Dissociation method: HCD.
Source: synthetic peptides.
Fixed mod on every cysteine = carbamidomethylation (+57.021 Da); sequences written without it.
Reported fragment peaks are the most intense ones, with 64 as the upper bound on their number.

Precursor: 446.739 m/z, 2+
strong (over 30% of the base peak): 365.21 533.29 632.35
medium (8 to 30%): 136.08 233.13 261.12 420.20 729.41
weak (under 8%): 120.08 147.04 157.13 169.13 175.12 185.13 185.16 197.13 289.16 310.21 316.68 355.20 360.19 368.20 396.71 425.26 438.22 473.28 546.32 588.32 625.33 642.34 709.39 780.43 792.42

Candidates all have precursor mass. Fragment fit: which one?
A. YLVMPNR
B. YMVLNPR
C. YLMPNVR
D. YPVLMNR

Option D. b and y ions matched in the spectrum: 4 for A, 3 for B, 3 for C and 11 for D.

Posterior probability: 0.99
Ion assignments: imm. Y 136.08; internal PV-28 169.13; y1 175.12; internal PV 197.13; a2 233.13; b2 261.12; y2 289.16; internal PVL 310.21; y5^2 316.68; b3 360.19; y6^2 365.21; y3 420.20; prec-17^2 438.22; b4 473.28; y4 533.29; y5 632.35; y6 729.41